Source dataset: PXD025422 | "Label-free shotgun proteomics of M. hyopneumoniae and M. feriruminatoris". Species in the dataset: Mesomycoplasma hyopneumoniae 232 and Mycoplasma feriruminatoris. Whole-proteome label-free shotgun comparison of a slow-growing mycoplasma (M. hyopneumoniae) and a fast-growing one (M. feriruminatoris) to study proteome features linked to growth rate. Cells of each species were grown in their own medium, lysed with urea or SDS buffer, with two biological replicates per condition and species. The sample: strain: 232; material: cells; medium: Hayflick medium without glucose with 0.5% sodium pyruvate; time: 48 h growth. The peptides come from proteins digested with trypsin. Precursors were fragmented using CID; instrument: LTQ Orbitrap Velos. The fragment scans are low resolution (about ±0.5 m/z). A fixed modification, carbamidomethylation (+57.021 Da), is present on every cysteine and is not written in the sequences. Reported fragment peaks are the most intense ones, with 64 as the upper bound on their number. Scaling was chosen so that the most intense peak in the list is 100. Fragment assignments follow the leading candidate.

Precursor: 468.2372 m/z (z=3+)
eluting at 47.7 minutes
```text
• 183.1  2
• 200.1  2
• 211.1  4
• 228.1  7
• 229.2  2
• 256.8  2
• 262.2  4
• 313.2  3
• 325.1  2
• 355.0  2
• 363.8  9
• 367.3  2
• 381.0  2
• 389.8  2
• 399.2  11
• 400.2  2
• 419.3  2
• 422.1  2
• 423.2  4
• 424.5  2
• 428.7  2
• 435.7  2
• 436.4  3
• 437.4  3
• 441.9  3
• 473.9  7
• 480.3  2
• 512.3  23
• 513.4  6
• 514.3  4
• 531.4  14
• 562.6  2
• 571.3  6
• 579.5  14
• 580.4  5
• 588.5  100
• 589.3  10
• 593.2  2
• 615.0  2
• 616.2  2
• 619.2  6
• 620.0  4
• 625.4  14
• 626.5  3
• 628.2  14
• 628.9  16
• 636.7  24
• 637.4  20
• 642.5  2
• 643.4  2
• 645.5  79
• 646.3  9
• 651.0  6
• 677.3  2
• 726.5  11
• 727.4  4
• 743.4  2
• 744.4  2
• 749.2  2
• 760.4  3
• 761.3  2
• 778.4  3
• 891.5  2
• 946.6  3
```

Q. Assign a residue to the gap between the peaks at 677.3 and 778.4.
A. A difference of 101.1 is observed; it matches threonine (T), residue mass 101.0.

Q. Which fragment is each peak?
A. 262.2 = y2+; 399.2 = y3+; 512.3 = y4+; 625.4 = y5+; 313.2 = y5++; 726.5 = y6+; 363.8 = y6++; 946.6 = y8+; 473.9 = y8++; 531.4 = y9++; 588.5 = y10++; 645.5 = y11++; 228.1 = b2+; 677.3 = b6+; 778.4 = b7+; 389.8 = b7++; 891.5 = b8+; 571.3 = b10++; 628.9 = b11++; 579.5 = y10-H2O++; 400.2 = y3+ iso1; 513.4 = y4+ iso1; 626.5 = y5+ iso1; 727.4 = y6+ iso1

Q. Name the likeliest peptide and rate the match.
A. LNNDGYTLIHDK
Reliability: almost certain, 99%
Could also be: none

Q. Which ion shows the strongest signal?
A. The m/z 588.5 peak is y10++, meaning the last 10 residues (NDGYTLIHDK), charge 2+.

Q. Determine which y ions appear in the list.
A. y2, y3, y4, y5, y6, y8, y9, y10 and y11.

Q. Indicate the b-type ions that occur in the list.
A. b2, b6, b7, b8, b10 and b11.

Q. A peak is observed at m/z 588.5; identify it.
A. The peak at m/z 588.5 is assigned to y10++, which represents the last 10 residues (NDGYTLIHDK), charge 2+.